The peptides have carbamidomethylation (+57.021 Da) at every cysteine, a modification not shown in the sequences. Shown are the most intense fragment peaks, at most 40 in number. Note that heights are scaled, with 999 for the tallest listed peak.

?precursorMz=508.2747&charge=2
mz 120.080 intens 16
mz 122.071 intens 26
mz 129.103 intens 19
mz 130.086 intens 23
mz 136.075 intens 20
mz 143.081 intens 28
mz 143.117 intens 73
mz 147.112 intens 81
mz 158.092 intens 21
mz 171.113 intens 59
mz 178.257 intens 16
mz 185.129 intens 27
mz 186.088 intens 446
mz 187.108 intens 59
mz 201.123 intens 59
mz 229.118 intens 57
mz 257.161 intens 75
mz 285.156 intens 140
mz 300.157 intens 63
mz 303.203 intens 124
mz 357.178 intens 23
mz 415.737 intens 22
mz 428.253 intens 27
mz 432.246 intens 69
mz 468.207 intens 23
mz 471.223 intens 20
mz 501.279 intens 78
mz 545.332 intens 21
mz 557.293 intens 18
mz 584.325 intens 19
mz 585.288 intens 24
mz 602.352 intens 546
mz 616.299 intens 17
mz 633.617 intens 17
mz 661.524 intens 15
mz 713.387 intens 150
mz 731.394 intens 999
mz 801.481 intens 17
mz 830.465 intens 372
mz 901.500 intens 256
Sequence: [Carbamyl]-AAVEGLEGVK [fair]
Peaks accounted for:
147.112,y1
303.203,y3
432.246,y4
545.332,y5
602.352,y6
731.394,y7
830.465,y8
415.737,y8++
901.500,y9
186.088,b2
285.156,b3
471.223,b5
129.103,y1-H2O
130.086,y1-NH3
713.387,y7-H2O
158.092,a2
257.161,a3
143.117,int. AV-CO
171.113,int. AV
201.123,int. VE-CO
229.118,int. VE
300.157,int. AVE
357.178,int. AVEG

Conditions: Species in the dataset: Spodoptera frugiperda and Trichoplusia ni. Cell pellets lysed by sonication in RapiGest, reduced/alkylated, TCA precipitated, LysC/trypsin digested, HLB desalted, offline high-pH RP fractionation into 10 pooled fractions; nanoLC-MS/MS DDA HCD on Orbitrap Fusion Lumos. Sample conditions: strain: High Five; material: cells; extract: tryptic peptides, high pH reversed-phase prefractionated; method: MaxQuant Andromeda peak list, HCD FTMS. The protease here was trypsin. Multiply charged fragments may be listed at their singly charged m/z, since the data were charge-deconvoluted.